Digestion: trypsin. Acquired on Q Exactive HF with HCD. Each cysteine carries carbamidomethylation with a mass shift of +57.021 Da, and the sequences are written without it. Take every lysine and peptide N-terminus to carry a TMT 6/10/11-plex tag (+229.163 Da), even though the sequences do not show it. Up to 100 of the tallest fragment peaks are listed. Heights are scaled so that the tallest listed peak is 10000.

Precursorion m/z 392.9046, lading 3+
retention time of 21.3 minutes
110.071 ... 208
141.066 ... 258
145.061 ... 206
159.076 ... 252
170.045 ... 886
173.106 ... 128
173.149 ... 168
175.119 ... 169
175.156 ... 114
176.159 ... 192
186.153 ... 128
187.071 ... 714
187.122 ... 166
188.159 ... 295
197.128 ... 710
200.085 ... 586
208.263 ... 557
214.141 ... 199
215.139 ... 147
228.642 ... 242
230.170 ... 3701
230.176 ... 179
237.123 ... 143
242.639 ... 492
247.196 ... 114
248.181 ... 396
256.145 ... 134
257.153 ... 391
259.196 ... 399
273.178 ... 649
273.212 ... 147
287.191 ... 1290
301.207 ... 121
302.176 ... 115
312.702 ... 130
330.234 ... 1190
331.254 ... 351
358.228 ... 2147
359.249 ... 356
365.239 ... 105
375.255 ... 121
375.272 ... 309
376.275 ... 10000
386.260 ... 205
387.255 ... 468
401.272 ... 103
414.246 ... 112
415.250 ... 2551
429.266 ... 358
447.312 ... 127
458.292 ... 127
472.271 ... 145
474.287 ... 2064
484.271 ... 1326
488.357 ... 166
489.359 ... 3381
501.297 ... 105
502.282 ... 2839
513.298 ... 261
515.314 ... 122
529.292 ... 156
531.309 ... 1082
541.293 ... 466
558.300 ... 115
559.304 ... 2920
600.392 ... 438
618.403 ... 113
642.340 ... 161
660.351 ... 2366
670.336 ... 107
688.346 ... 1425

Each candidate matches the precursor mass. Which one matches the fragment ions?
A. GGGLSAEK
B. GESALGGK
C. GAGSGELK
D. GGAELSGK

GAGSGELK, option C. Matches (b and y ions) = 2 for A, 2 for B, 9 for C and 3 for D.

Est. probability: 0.99
Peak labels: 376.275 y1, 489.359 y2, 618.403 y3, 287.191 b1, 358.228 b2, 415.250 b3, 502.282 b4, 559.304 b5, 688.346 b6, 359.249 y1-17, 600.392 y3-18, 484.271 b4-18, 541.293 b5-18, 670.336 b6-18, 259.196 a1, 330.234 a2, 387.255 a3, 474.287 a4, 531.309 a5, 660.351 a6, 145.061 int. GS, 159.076 int. GE-28, 187.071 int. GE, 230.170 tag ion